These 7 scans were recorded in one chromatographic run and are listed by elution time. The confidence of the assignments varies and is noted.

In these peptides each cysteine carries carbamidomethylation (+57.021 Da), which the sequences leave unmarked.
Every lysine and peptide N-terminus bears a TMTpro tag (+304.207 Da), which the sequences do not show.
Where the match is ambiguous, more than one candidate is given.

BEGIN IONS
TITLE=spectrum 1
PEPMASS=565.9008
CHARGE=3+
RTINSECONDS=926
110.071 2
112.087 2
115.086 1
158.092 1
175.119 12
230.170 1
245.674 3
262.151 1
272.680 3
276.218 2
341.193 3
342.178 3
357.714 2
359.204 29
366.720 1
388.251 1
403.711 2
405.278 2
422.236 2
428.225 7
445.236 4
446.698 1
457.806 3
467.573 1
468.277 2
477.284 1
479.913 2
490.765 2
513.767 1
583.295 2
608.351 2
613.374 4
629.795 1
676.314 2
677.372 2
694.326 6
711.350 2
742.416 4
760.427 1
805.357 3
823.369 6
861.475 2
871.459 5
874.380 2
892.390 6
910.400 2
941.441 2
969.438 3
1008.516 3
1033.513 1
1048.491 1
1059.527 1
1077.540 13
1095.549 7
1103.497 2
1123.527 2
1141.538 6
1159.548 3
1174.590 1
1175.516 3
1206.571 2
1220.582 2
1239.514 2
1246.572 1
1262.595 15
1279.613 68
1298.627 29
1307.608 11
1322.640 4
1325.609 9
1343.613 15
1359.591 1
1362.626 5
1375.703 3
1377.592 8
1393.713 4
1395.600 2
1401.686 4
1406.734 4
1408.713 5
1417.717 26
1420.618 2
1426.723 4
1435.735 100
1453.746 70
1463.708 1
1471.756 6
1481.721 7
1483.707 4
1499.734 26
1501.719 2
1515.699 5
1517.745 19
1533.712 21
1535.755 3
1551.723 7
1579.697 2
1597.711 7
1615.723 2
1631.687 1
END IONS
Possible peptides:
  M[Oxidation]RS[Phospho]EEHS[Phospho]PSR, 90%
PTMs: oxidation on M1, phosphorylation on S3 and phosphorylation on S7
Cleavages seen: 4 of 9
Fragment matches: 175.12 is y1+, 262.15 is y2+, 359.20 is y3+, 608.35 is b2+, 158.09 is y1-NH3+, 341.19 is y3-H2O+, 342.18 is y3-NH3+, 428.23 is y4-H3PO4+, 694.33 is y6-H3PO4+, 823.37 is y7-H3PO4+, 677.37 is b3-H3PO4+, 711.35 is b3-CH4SO+, 403.71 is b4-H3PO4++, 969.44 is b5-CH4SO+, 1239.51 is b7-H3PO4+, 110.07 is imm H, 112.09 is imm R-NH3

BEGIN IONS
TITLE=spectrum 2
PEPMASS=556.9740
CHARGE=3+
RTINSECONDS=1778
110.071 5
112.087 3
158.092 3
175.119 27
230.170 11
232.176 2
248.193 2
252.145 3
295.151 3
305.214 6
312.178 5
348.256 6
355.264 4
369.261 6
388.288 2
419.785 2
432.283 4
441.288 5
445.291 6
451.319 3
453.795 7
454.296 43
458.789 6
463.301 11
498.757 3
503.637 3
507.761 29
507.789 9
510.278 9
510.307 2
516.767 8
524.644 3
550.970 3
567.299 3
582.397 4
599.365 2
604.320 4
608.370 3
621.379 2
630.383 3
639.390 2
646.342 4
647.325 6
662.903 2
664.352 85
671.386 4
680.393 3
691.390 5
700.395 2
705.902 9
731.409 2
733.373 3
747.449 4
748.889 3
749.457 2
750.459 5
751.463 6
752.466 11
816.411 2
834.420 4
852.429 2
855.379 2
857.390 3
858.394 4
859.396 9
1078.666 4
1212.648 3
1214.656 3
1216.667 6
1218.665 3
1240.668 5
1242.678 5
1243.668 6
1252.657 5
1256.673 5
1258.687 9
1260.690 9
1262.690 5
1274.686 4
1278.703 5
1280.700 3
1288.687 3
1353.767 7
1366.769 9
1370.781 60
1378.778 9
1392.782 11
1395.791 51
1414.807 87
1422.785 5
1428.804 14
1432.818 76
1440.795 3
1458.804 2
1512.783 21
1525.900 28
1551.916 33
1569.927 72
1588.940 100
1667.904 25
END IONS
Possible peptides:
  KTS[Phospho]PGPTHR, 99%
PTMs: phosphorylation on S3
Cleavages seen: 7 of 8
Fragment matches: 175.12 is y1+, 312.18 is y2+, 510.28 is y4+, 567.30 is y5+, 664.35 is y6+, 369.26 is b1++, 419.79 is b2++, 158.09 is y1-NH3+, 295.15 is y2-NH3+, 646.34 is y6-H2O+, 647.33 is y6-NH3+, 733.37 is y7-H3PO4+, 834.42 is y8-H3PO4+, 454.30 is b3-H3PO4++, 630.38 is b7-H3PO4++, 550.97 is prec-H2O+++, 110.07 is imm H, 112.09 is imm R-NH3, 305.21 is tag ion

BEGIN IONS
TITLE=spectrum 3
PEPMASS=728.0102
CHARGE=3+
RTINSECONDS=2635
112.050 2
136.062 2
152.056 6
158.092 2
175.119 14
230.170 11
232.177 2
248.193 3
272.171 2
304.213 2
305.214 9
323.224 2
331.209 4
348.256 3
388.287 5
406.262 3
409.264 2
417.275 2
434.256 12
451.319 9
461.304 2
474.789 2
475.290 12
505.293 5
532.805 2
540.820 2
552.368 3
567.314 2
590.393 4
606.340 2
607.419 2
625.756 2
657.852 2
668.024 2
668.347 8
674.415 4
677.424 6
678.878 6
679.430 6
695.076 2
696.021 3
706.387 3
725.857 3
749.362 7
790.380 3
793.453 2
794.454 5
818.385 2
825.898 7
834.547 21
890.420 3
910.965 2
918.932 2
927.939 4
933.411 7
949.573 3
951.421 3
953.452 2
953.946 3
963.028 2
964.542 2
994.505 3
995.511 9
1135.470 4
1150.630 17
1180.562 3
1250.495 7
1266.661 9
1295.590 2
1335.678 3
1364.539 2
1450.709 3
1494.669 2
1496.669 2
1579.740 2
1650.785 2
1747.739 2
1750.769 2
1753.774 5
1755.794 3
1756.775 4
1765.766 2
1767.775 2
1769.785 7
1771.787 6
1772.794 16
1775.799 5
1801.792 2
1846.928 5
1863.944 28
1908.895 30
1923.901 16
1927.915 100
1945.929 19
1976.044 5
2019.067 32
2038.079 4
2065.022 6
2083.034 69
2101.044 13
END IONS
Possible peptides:
  EAEDSDS[Phospho]DDNIKR, 80%
  EAEDS[Phospho]DSDDNIKR, 20%
The fragments leave the site open.
Protein match: Protein IWS1 homolog (Iws1, Q8C1D8)
Protein positions: 454-466
Fragment matches (first sequence): 175.12 is y1+, 607.42 is y2+, 304.21 is y2++, 834.55 is y4+, 949.57 is y5+, 475.29 is y5++, 532.81 is y6++, 434.26 is b1+, 505.29 is b2+, 749.36 is b4+, 951.42 is b6+, 158.09 is y1-NH3+, 590.39 is y2-NH3+, 409.26 is y4-NH3++, 567.31 is y7-H3PO4++, 1335.68 is y9-H3PO4+, 668.35 is y9-H3PO4++, 1450.71 is y10-H3PO4+, 725.86 is y10-H3PO4++, 1579.74 is y11-H3PO4+, 790.38 is y11-H3PO4++, 1650.79 is y12-H3PO4+, 825.90 is y12-H3PO4++, 818.39 is b5-H2O+, 933.41 is b6-H2O+, 1135.47 is b8-H3PO4+, 1250.50 is b9-H3PO4+, 1364.54 is b10-H3PO4+, 406.26 is a1+, 606.34 is a3+, 305.21 is tag ion

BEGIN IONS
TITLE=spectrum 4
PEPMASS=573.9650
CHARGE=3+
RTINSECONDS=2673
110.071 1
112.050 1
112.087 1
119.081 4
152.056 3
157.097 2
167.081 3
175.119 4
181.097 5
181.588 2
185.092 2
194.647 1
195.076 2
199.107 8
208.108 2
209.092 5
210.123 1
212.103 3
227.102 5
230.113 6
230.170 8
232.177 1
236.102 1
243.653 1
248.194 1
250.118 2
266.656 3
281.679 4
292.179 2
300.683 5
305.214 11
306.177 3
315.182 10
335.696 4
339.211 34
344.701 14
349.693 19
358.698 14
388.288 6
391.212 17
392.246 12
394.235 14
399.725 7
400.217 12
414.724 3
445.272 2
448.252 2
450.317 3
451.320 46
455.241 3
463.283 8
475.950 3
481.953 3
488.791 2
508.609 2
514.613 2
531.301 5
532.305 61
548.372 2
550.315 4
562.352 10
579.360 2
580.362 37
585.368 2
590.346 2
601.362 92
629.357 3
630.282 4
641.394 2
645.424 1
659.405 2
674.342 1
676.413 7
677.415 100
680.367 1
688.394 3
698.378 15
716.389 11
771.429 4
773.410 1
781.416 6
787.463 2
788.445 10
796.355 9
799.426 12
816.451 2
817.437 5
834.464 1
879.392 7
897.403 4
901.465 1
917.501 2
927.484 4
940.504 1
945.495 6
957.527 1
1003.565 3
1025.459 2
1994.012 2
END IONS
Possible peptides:
  SAS[Phospho]PSTQPEK, 99%
PTMs: phosphorylation on S3
Cleavages seen: 6 of 9
Protein match: Myeloid/lymphoid or mixed-lineage leukemia; translocated to, 6 (Mllt6, B1AR10)
Protein positions: 235-244
Fragment matches: 451.32 is y1+, 580.36 is y2+, 677.42 is y3+, 339.21 is y3++, 392.25 is b1+, 463.28 is b2+, 630.28 is b3+, 562.35 is y2-H2O+, 281.68 is y2-H2O++, 659.41 is y3-H2O+, 787.46 is y4-H2O+, 788.45 is y4-NH3+, 394.24 is y4-H2O++, 445.27 is b2-H2O+, 532.31 is b3-H3PO4+, 629.36 is b4-H3PO4+, 716.39 is b5-H3PO4+, 796.36 is b5-H2O+, 817.44 is b6-H3PO4+, 897.40 is b6-H2O+, 945.50 is b7-H3PO4+, 1025.46 is b7-H2O+, 157.10 is internal PS-CO, 167.08 is internal PS-H2O, 185.09 is internal PS, 199.11 is internal PE-CO, 209.09 is internal PE-H2O, 212.10 is internal TQ-H2O, 227.10 is internal PE, 230.11 is internal TQ, 305.21 is tag ion

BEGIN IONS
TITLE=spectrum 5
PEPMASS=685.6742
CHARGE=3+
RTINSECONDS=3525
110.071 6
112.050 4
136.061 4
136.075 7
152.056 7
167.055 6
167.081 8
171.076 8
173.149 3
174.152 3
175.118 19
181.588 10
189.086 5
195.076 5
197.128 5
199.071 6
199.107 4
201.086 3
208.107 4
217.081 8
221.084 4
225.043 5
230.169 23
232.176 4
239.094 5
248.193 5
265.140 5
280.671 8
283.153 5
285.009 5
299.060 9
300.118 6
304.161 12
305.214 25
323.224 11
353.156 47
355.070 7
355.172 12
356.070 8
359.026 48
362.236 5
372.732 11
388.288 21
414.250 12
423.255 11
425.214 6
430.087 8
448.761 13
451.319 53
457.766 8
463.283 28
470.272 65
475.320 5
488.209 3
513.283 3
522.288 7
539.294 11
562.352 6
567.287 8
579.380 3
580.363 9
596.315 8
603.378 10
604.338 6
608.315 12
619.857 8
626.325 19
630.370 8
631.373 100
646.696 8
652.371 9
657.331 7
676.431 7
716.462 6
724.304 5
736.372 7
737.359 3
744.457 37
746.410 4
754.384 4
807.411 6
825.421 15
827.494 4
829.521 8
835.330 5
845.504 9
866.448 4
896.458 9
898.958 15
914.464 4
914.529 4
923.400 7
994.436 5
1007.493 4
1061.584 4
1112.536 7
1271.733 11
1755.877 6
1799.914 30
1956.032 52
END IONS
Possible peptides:
  GTPALTSEAAQSS[Phospho]PPTR, 95%
PTMs: phosphorylation on S13
Cleavages seen: 10 of 16
Protein match: Ras-associating and dilute domain-containing protein (Radil, Q69Z89)
Protein positions: 223-239
Fragment matches: 175.12 is y1+, 470.27 is y4+, 724.30 is y6+, 923.40 is y8+, 994.44 is y9+, 362.24 is b1+, 463.28 is b2+, 631.37 is b4+, 744.46 is b5+, 845.50 is b6+, 1061.58 is b8+, 539.29 is y5-H3PO4+, 626.33 is y6-H3PO4+, 754.38 is y7-H3PO4+, 835.33 is y7-NH3+, 825.42 is y8-H3PO4+, 896.46 is y9-H3PO4+, 1112.54 is y11-H3PO4+, 827.49 is b6-H2O+, 914.53 is b7-H2O+, 603.38 is a4+, 716.46 is a5+, 305.21 is tag ion

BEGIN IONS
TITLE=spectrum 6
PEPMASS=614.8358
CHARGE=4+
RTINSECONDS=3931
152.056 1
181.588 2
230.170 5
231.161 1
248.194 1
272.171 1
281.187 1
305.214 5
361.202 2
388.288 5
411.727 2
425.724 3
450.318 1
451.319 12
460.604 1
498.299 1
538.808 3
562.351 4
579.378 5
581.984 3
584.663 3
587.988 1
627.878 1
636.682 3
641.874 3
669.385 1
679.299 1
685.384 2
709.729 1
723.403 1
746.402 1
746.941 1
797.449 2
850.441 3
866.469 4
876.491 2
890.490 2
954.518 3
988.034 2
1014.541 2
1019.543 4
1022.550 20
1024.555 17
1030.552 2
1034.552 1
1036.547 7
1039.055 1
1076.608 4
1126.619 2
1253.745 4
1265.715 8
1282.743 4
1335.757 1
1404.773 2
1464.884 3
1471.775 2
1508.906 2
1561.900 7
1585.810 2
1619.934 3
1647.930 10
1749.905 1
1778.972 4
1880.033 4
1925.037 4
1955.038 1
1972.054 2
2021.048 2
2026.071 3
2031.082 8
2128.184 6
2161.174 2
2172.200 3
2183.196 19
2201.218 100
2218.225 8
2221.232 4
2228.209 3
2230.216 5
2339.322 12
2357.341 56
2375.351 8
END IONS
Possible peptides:
  RMEEKPLS[Phospho]SMQK, 95%
PTMs: phosphorylation on S8
Cleavages seen: 9 of 11
Protein match: Golgi integral membrane protein 4 (Golim4, Q8BXA1)
Protein positions: 265-276
Fragment matches: 451.32 is y1+, 579.38 is y2+, 797.45 is y4+, 231.16 is b1++, 361.20 is b3++, 850.44 is b4+, 425.72 is b4++, 1282.74 is b5+, 641.87 is b5++, 460.60 is b6+++, 746.94 is b7++, 498.30 is b7+++, 562.35 is y2-NH3+, 866.47 is y5-H3PO4+, 1076.61 is y7-H3PO4+, 538.81 is y7-H3PO4++, 1508.91 is y8-H3PO4+, 1265.72 is b5-NH3+, 1561.90 is b8-H3PO4+, 890.49 is b10-H3PO4++, 954.52 is b11-H3PO4++, 305.21 is tag ion

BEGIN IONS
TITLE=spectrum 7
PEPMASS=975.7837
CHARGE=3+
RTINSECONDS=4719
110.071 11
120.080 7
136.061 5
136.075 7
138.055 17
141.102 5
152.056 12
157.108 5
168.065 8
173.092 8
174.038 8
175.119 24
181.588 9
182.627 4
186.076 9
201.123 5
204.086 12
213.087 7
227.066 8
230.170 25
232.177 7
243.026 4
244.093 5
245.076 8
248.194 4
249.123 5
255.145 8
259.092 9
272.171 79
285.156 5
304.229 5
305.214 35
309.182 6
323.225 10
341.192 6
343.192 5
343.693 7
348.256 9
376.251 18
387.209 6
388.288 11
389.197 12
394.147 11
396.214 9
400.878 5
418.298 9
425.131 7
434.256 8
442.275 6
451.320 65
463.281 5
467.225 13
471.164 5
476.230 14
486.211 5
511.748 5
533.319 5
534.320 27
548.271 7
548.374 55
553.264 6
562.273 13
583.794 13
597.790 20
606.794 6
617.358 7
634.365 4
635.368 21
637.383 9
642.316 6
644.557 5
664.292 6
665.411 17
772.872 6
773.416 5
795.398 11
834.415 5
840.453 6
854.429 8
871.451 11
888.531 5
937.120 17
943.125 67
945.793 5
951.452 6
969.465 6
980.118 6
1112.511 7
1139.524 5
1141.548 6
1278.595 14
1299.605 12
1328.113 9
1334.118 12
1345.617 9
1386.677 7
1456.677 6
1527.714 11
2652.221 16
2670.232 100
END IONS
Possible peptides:
  ASATCSSATAAASSGLEEWTSRS[Phospho]PR, 98%
PTMs: phosphorylation on S23
Cleavages seen: 9 of 24
Protein match: OTU domain-containing protein 5 (Otud5, Q3U2S4)
Protein positions: 425-449
Fragment matches: 175.12 is y1+, 272.17 is y2+, 376.25 is b1+, 463.28 is b2+, 534.32 is b3+, 635.37 is b4+, 795.40 is b5+, 969.47 is b7+, 1141.55 is b9+, 157.11 is y1-H2O+, 255.15 is y2-NH3+, 341.19 is y3-H3PO4+, 664.29 is y5-H2O+, 343.19 is y6-H3PO4++, 871.45 is y7-H3PO4+, 1386.68 is y12-H3PO4+, 772.87 is y14-H3PO4++, 617.36 is b4-H2O+, 951.45 is b7-H2O+, 1278.60 is b23-H3PO4++, 348.26 is a1+, 943.13 is prec-H3PO4+++, 305.21 is tag ion

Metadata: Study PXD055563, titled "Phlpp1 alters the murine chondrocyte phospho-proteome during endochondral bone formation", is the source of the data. In terms of species, the sample is from Mus musculus. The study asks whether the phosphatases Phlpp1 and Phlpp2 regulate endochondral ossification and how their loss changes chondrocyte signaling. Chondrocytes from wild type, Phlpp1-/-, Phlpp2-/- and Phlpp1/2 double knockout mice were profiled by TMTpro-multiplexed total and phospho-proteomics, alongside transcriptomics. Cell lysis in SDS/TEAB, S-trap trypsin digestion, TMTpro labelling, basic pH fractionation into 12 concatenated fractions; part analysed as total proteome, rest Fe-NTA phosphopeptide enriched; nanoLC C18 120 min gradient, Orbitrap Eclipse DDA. Proteolysis: trypsin.